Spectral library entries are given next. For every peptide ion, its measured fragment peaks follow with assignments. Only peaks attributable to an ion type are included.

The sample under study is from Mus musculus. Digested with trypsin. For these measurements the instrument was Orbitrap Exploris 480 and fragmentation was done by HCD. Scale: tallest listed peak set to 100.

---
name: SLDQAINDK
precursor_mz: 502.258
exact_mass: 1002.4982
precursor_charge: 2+
mz_array: [129.102, 130.086, 147.113, 157.134, 173.129, 185.128, 201.124, 229.119, 244.093, 262.140, 315.130, 316.151, 335.680, 359.156, 376.183, 428.216, 489.267, 560.305, 670.352, 671.337, 688.364, 785.384, 786.368, 803.390]
intensity_array: [6, 2, 5, 3, 100, 2, 26, 2, 8, 5, 9, 5, 2, 3, 17, 3, 11, 18, 2, 10, 14, 2, 5, 62]
assignment: ["y1-H2O", "y1-NH3", "y1", "int(AI-CO)", "a2", "int(AI)", "b2", "int(LD)", "int(DQ)", "y2", "int(DQA)", "b3", "y6-H2O++", "y3-NH3", "y3", "int(LDQA)", "y4", "y5", "y6-H2O", "y6-NH3", "y6", "y7-H2O", "y7-NH3", "y7"]
P(correct): 99%

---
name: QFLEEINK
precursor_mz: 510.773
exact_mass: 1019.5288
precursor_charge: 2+
mz_array: [120.081, 129.102, 130.086, 147.113, 215.140, 243.135, 248.139, 258.124, 261.157, 374.242, 501.768, 503.285, 614.315, 629.293, 632.326, 742.380, 745.412]
intensity_array: [28, 79, 18, 43, 48, 24, 25, 14, 50, 19, 100, 40, 17, 32, 69, 16, 61]
assignment: ["imm(F)", "y1-H2O", "y1-NH3", "y1", "int(LE-CO)", "int(LE)", "a2", "b2-H2O", "y2", "y3", "precursor-H2O++", "y4", "y5-H2O", "b5-H2O", "y5", "b6-H2O", "y6"]
P(correct): 99%